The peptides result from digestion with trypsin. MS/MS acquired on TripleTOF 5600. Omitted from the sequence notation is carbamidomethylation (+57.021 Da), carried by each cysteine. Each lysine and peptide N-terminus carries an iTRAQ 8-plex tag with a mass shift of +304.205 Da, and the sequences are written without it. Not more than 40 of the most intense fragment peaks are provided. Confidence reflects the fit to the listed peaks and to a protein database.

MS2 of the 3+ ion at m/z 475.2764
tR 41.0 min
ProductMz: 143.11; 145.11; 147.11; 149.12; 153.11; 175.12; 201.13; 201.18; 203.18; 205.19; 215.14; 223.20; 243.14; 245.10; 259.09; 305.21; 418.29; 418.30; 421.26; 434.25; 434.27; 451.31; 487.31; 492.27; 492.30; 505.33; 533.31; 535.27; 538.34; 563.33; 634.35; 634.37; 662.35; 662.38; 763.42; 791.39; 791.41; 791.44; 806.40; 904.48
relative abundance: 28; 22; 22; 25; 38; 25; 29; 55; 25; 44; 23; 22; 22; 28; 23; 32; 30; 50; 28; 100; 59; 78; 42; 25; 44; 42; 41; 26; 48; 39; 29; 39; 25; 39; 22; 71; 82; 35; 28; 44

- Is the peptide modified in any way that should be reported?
  None to report.

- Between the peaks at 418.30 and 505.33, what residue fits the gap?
  The step is 87.03; serine (S) has residue mass 87.03 and matches it.

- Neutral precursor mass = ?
  Taking the proton mass 1.00728 off the m/z and then multiplying by 3 gives 1422.807 Da.

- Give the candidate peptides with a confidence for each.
  * ISLGDAAAVFR, 99%

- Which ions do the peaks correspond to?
  175.12 is y1, 305.21 is cleaved tag, 418.30 is b1, 421.26 is y3, 487.31 is b2-18, 492.30 is y4, 505.33 is b2, 563.33 is y5, 634.37 is y6, 806.40 is y8

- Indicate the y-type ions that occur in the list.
  y1, y3, y4, y5, y6 and y8.

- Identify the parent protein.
  VWFA domain-containing protein (COL6A2, A0ABI8AFK9), residues 979 to 989.

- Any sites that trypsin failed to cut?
  Zero missed sites.